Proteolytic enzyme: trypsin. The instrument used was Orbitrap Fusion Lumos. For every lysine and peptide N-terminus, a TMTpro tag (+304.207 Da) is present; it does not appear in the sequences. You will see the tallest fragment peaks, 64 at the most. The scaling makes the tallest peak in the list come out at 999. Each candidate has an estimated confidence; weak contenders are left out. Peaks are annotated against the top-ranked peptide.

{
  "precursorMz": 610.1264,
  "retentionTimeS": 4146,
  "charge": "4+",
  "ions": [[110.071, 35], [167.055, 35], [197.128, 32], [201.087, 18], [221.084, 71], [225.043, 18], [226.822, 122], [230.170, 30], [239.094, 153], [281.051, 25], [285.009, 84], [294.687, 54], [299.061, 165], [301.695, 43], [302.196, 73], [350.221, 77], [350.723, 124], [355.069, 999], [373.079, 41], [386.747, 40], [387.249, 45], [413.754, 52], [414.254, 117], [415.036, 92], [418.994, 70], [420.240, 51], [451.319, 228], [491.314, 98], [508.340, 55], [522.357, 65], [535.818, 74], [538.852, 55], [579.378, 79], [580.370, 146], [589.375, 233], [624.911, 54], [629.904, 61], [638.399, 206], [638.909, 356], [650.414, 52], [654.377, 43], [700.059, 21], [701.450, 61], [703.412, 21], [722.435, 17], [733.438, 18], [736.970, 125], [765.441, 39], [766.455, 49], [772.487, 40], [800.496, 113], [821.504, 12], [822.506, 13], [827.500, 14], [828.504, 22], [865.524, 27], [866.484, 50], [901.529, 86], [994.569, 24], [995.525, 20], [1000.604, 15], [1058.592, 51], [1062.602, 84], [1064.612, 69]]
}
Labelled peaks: y1 451.319; b4(2+) 538.852; y2 579.378; b5-H2O(2+) 580.370; b5(2+) 589.375; b6-H2O(2+) 629.904; b6(2+) 638.909; y3 650.414; b8(2+) 736.970; y4 765.441; y5 866.484
Leading candidate: KPEITVPVVTDAQK
Match confidence: 99%
Mods: only the fixed ones
Chemical formula: C92[13C]21H192N20[15N]6O31
Theoretical neutral mass: 2436.4773 Da
Precursor mass error: -0.3 ppm
Share of listed intensity explained: 26%
Bonds covered: 9 of 13
Observed mass: 2436.476 Da